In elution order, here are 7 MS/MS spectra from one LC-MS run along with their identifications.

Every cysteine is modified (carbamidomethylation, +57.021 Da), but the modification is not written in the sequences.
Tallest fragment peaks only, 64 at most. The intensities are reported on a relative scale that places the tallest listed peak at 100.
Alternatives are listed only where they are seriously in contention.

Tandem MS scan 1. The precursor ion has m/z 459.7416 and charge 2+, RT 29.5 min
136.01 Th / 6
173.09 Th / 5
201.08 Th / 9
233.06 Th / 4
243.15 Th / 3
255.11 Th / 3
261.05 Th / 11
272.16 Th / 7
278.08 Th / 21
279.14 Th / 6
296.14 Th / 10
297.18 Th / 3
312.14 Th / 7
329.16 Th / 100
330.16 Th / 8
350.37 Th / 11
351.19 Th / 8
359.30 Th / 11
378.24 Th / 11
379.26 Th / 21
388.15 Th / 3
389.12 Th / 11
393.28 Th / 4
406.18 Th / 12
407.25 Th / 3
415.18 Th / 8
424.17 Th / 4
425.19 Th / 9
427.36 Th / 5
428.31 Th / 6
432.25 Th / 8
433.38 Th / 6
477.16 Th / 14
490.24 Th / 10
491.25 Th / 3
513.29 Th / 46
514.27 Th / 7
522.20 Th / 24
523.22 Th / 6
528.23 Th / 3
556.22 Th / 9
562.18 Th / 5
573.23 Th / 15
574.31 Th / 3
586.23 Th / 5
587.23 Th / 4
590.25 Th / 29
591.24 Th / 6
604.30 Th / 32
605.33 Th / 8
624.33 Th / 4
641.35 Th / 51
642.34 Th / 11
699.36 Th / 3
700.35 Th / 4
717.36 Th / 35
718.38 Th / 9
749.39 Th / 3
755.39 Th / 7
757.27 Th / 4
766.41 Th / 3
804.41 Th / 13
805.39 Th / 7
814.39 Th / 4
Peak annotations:
  272.16 y2 +PR
  329.16 y3 +G
  513.29 y5 +AI
  641.35 y6 +Q
  755.39 y7 +N
  278.08 b2 +YN
  406.18 b3 +Q
  477.16 b4 +A
  590.25 b5 +I
  255.11 y2-NH3
  312.14 y3-NH3
  425.19 y4-NH3
  624.33 y6-NH3
  261.05 b2-NH3
  388.15 b3-H2O
  389.12 b3-NH3
  573.23 b5-NH3
  378.24 a3 or y7^2
  407.25 b3 isotope
  514.27 y5 isotope
  574.31 b5-NH3 isotope
  591.24 b5 isotope
  642.34 y6 isotope
Top candidate: YNQAIGPR - 99%
Backbone bonds with an ion: 6 of 7 | Order not shown by the fragments: P7-R8

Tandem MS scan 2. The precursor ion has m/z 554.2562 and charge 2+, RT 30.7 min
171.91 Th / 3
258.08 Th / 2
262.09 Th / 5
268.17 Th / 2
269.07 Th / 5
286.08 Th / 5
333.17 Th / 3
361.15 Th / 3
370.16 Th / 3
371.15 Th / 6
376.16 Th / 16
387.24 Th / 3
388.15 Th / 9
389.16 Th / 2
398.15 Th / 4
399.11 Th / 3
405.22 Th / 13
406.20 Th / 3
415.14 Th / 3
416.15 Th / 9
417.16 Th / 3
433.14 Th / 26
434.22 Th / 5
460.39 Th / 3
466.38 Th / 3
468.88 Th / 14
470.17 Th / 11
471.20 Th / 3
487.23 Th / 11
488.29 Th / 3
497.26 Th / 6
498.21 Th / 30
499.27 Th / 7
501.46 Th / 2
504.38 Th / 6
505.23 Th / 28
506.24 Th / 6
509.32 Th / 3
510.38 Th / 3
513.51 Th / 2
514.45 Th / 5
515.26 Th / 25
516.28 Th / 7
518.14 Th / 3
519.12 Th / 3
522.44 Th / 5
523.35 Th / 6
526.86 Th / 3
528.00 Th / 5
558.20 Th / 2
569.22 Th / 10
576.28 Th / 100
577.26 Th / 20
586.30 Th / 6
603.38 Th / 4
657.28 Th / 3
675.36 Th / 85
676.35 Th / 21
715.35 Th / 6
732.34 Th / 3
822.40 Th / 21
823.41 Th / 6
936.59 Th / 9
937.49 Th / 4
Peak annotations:
  262.09 y2 +DK
  376.16 y3 +N
  505.23 y4 +E
  576.28 y5 +A
  675.36 y6 +V
  822.40 y7 +F
  936.59 y8 +N
  468.88 y8^2
  286.08 b3 +GNN
  433.14 b4 +F
  603.38 b6 +VA
  732.34 b7 +E
  487.23 y4-H2O
  558.20 y5-H2O
  657.28 y6-H2O
  268.17 b3-H2O
  269.07 b3-NH3
  415.14 b4-H2O
  416.15 b4-NH3
  515.26 b5-NH3
  586.30 b6-NH3
  715.35 b7-NH3
  258.08 a3
  405.22 a4
  417.16 b4-NH3 isotope
  434.22 b4 isotope
  506.24 y4 isotope
  516.28 b5-NH3 isotope
  577.26 y5 isotope
  676.35 y6 isotope
  823.41 y7 isotope
  937.49 y8 isotope
Top candidate: GNNFVAENDK - 99%
Backbone bonds with an ion: 7 of 9 | Order not shown by the fragments: G1-N2, D9-K10

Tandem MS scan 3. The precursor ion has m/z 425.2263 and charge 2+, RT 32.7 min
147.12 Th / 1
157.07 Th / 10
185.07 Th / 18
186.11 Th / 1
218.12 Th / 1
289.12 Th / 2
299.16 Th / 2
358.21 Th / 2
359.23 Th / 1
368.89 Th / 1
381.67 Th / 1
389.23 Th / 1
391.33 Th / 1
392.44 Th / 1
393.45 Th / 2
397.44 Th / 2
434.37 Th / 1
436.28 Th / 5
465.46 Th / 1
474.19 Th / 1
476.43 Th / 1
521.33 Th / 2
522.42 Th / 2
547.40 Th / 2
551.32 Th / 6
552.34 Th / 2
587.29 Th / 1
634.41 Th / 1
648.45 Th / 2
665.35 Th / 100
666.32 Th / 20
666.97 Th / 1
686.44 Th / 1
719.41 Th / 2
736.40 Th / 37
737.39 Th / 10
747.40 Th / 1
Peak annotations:
  289.12 y3 +AAK
  436.28 y4 +F
  551.32 y5 +D
  665.35 y6 +N
  736.40 y7 +A
  185.07 b2 +IA
  299.16 b3 +N
  719.41 y7-NH3
  157.07 a2
  552.34 y5 isotope
  666.32 y6 isotope
  737.39 y7 isotope
Top candidate: IANDFAAK - 99%
Backbone bonds with an ion: 5 of 7 | Order not shown by the fragments: A6-K8

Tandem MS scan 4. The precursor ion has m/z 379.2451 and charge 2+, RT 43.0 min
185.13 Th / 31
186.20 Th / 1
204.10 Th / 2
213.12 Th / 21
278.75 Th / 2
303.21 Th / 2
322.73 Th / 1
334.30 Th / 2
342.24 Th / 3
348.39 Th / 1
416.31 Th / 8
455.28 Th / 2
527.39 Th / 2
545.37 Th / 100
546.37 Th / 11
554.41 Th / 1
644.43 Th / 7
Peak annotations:
  204.10 y2 +GK
  303.21 y3 +V
  416.31 y4 +I
  545.37 y5 +E
  644.43 y6 +V
  213.12 b2 +LV
  342.24 b3 +E
  455.28 b4 +I
  554.41 b5 +V
  527.39 y5-H2O
  185.13 a2
  546.37 y5 isotope
Top candidate: LVEIVGK - 99%
Backbone bonds with an ion: 5 of 6 | Order not shown by the fragments: G6-K7

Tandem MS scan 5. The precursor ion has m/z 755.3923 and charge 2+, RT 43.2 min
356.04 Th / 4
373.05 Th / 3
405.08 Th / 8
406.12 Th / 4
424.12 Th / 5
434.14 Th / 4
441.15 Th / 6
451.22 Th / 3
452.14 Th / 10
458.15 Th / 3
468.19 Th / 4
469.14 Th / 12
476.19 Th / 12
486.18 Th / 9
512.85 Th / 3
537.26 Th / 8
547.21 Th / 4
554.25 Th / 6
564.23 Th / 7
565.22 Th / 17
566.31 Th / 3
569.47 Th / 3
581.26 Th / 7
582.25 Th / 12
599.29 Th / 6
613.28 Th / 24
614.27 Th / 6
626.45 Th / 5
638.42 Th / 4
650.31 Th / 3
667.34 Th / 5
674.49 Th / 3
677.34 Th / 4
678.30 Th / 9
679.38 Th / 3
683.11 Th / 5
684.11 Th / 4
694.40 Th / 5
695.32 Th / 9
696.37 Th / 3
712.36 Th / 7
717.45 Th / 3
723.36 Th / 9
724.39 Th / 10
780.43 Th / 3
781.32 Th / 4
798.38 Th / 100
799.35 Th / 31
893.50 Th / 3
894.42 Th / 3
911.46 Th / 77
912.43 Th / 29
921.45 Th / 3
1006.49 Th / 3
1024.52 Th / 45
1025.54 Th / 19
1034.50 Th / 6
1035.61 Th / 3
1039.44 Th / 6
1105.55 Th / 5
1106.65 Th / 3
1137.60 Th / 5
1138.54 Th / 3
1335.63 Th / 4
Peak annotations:
  405.08 y3 +TER
  476.19 y4 +A
  613.28 y5 +H
  798.38 y7 +GQ
  911.46 y8 +L
  1024.52 y9 +L
  512.85 y9^2
  1137.60 y10 +L
  626.45 y11^2 +N
  373.05 b4
  486.18 b5 +L
  599.29 b6 +L
  712.36 b7 +L
  1034.50 b10 +GQH
  1105.55 b11 +A
  1335.63 b13 +TE
  723.36 y6-H2O
  724.39 y6-NH3
  780.43 y7-H2O
  781.32 y7-NH3
  893.50 y8-H2O
  894.42 y8-NH3
  356.04 b4-NH3
  468.19 b5-H2O
  469.14 b5-NH3
  581.26 b6-H2O
  582.25 b6-NH3
  694.40 b7-H2O
  695.32 b7-NH3
  614.27 y5 isotope
  696.37 b7-NH3 isotope
  799.35 y7 isotope
  912.43 y8 isotope
  1025.54 y9 isotope
  1035.61 b10 isotope
  1106.65 b11 isotope
  1138.54 y10 isotope
Top candidate: SGNNLLLGQHATER - 99%
Backbone bonds with an ion: 9 of 13 | Order not shown by the fragments: S1-N3, G8-Q9, T12-E13

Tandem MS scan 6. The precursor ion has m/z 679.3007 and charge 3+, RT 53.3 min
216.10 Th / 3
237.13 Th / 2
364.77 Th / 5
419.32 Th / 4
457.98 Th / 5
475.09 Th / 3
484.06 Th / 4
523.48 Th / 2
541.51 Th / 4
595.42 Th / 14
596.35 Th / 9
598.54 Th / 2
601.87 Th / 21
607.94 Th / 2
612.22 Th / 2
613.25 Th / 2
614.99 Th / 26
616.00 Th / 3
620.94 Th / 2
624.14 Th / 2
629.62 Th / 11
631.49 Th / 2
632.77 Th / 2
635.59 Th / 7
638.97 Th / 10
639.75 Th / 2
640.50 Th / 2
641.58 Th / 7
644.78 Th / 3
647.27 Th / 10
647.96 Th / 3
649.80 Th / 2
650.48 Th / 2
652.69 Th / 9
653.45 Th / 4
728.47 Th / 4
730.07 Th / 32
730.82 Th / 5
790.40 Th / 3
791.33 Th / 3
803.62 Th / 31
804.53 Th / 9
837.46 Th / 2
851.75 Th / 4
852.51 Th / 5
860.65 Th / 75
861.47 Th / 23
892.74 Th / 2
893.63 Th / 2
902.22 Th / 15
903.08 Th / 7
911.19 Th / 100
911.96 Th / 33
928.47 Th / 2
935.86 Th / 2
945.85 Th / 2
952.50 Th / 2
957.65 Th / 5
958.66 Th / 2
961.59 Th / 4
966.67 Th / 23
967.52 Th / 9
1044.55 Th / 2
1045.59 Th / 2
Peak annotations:
  595.42 y5
  837.46 y7 +NK
  419.32 y7^2
  966.67 y8 +E
  541.51 y9^2 +D
  614.99 y10^2 +F
  730.07 y12^2 +DD
  803.62 y13^2 +F
  860.65 y14^2 +N
  911.19 y15^2 +T
  961.59 y16^2 +T
  790.40 b7-H2O
  791.33 b7-NH3
  902.22 b15^2 or y15-H2O^2
  967.52 y8 isotope
Top candidate: NTTNFDDFDENKPTYSK - 99%
Backbone bonds with an ion: 10 of 16 | Order not shown by the fragments: N11-K12, P13-K17

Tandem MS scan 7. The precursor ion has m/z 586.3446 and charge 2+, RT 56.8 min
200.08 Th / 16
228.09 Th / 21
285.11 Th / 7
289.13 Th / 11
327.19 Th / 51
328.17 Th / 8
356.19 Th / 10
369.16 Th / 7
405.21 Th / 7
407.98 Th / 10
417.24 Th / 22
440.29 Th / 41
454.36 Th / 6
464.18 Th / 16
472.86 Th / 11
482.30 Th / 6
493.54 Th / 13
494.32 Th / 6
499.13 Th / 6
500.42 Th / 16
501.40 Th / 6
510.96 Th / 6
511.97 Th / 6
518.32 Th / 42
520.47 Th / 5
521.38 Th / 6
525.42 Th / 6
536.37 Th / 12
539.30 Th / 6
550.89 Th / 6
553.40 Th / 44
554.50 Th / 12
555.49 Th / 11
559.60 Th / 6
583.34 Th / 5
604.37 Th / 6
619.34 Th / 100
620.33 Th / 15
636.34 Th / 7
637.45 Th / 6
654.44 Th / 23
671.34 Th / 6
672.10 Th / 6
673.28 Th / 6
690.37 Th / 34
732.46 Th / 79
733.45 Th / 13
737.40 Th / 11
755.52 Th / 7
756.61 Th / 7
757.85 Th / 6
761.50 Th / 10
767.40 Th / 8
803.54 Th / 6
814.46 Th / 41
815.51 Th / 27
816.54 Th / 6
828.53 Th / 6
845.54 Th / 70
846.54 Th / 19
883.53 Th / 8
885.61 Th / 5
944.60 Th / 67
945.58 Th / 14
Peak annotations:
  289.13 y2 +NR
  417.24 y3 +Q
  518.32 y4 +T
  619.34 y5 +T
  732.46 y6 +I
  845.54 y7 +L
  944.60 y8 +V
  472.86 y8^2
  228.09 b2 +NI
  327.19 b3 +V
  440.29 b4 +L
  553.40 b5 +I
  654.44 b6 +T
  755.52 b7 +T
  883.53 b8 +Q
  828.53 y7-NH3
  536.37 b5-NH3
  636.34 b6-H2O
  737.40 b7-H2O
  200.08 a2
  525.42 a5
  554.50 b5 isotope
  620.33 y5 isotope
  733.45 y6 isotope
  846.54 y7 isotope
  945.58 y8 isotope
Top candidate: NIVLITTQNR - 99%
Backbone bonds with an ion: 7 of 9 | Order not shown by the fragments: N1-I2, N9-R10

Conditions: Organisms in this study: Mesomycoplasma hyopneumoniae 232 and Mycoplasma feriruminatoris. Washed cell pellets lysed in urea or SDS (FASP) buffer, reduced, alkylated, digested with Lys-C then trypsin, C18 desalted; nanoLC C18 120 min gradient on LTQ-Orbitrap Velos Pro, positive DDA top-20 CID. Sample details: strain: 232; material: cells; medium: Hayflick medium without glucose with 0.5% sodium pyruvate; time: 48 h growth. Digestion enzyme: trypsin. Peptides were fragmented with CID and the spectra were recorded on LTQ Orbitrap Velos. Low-resolution MS/MS; allow 0.5 m/z on fragment masses.